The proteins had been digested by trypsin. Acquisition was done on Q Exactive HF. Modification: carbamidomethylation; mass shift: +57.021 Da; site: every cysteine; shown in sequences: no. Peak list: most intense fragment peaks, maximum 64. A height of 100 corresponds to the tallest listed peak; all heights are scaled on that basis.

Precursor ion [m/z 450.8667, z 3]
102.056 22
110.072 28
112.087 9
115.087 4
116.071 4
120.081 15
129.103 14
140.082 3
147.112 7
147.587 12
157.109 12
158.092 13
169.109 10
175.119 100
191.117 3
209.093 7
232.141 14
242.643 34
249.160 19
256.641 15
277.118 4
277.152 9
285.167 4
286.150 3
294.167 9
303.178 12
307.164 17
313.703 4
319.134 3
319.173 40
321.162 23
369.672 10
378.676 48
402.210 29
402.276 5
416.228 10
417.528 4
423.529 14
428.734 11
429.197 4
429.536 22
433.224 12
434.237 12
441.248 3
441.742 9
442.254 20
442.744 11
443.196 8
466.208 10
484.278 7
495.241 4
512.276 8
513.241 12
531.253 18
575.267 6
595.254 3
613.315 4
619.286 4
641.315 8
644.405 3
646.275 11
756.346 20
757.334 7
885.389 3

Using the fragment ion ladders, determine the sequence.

The precursor sits at m/z 450.8667 with charge 3+, so the neutral mass is 1349.578 Da.

y ladder as read from the C-terminus, with water plus a proton (19.018) as the base:
y1 175.119: +156.101 = R
y2 232.141: +57.022 = G
y3 319.173: +87.032 = S
y4 466.208: +147.035 = M(+15.99)
y5 595.254: +129.046 = E
Last y ion to MH+: 755.33 = a stretch of undetermined residues

Stepping through the b ions from the N-terminus, beginning from a proton (1.007):
b2 294.167: +293.160 = possibly H + R (order not shown)
b4 512.276: +218.109 = possibly A + F (order not shown)
b5 641.315: +129.039 = E
b6 756.346: +115.031 = D
b7 885.389: +129.043 = E

These singly charged ions give only part of the sequence: (293.160 Da)(218.109 Da)EDEM[Oxidation]SGR.

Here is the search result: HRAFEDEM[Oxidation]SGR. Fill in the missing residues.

The gap of 293.160 is HR, calculated 293.160.
The gap of 218.109 is AF, calculated 218.106.
The peptide's calculated mass is 1349.578 Da.

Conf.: 0.99
Peak annotations: 175.119 y1; 378.676 b6²⁺; 319.173 y3; 402.210 y4-CH4SO; 110.072 immonium H; 321.162 b5²⁺; 102.056 immonium E; 429.536 p-CH4SO³⁺; 756.346 b6; 531.253 y5-CH4SO; 256.641 b4²⁺; 120.081 immonium F; 232.141 y2; 158.092 y1-NH3; 157.109 y1-H2O; 147.587 b2²⁺; 466.208 y4; 369.672 b6-H2O²⁺; 112.087 immonium R-NH3; 294.167 b2; 641.315 b5; 443.196 b7²⁺; 512.276 b4; 484.278 a4; 495.241 b4-NH3; 277.118 int(FE); 885.389 b7; 595.254 y5